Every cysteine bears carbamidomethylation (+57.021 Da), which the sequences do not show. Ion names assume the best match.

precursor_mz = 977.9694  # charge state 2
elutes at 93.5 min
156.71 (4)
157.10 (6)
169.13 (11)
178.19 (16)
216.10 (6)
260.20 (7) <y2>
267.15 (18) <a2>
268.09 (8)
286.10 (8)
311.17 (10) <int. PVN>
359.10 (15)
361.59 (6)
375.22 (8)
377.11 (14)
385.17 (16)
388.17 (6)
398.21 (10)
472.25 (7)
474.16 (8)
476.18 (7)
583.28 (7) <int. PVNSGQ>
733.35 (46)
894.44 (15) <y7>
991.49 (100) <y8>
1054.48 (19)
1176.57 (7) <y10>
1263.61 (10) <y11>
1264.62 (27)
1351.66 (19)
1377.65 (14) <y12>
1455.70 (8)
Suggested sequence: FFSPVNSGQPPNYEMLK, high, 90%
Monoisotopic mass: 1953.9295 Da
Precursor error: -2.7 ppm
Matched intensity: 41%
Bond coverage: 6 of 16
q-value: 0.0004
Neutral mass: 1953.924 Da
Peptide ends: one end was not made by the enzyme
Order taken from the database: F1-V5, G8-Q9, P11-M15, L16-K17

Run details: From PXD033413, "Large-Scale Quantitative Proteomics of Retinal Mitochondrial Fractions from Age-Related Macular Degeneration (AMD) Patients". Origin (species): Homo sapiens. Sample details: material: retinal pigment epithelium, organelle-enriched fraction; clinical group: no AMD (Minnesota Grading System stage 1). Enzymatic digestion was performed using trypsin. MS/MS acquired on Orbitrap Fusion Lumos.